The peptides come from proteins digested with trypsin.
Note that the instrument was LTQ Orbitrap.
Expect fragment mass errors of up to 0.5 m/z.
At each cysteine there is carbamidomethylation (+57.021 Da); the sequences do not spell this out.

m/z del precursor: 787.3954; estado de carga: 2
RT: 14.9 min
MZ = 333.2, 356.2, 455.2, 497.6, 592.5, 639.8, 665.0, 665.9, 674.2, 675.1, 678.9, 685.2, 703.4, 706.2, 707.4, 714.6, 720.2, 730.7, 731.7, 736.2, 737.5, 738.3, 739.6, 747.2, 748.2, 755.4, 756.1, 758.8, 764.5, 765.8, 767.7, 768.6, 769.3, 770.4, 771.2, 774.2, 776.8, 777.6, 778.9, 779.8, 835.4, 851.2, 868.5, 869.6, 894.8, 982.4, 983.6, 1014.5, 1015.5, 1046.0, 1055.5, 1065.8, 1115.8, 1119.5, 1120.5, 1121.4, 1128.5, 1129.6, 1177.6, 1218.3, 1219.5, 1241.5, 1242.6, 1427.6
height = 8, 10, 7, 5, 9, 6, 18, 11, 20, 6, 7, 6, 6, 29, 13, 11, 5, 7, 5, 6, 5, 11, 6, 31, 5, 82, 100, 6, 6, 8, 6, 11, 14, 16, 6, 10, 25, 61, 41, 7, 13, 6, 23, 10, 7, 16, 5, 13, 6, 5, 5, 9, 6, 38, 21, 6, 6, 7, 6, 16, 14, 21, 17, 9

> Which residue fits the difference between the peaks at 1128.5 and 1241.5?
Between the peaks lies a gap of 113.0, matching leucine or isoleucine (L/I), for which the residue mass is 113.1.

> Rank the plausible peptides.
NLQVHM[+15.9949]EPYLWK [99%]

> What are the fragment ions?
- 333.2: y2
- 835.4: y6
- 982.4: y7
- 1119.5: y8
- 356.2: b3
- 455.2: b4
- 1128.5: b9
- 1241.5: b10
- 1427.6: b11
- 665.0: y10-H2O++
- 851.2: b7-NH3
- 983.6: y7 iso1
- 1120.5: y8 iso1
- 1242.6: b10 iso1

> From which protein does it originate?
Small ribosomal subunit protein uS2 (RPS0, A0A168BEG3, Akanthomyces lecanii), residues 31 to 42.

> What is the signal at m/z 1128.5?
m/z 1128.5 is labelled b9, which refers to the first 9 residues (NLQVHMEPY), charge 1+.

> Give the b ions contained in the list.
b3, b4, b9, b10 and b11.

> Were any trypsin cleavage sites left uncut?
No missed sites.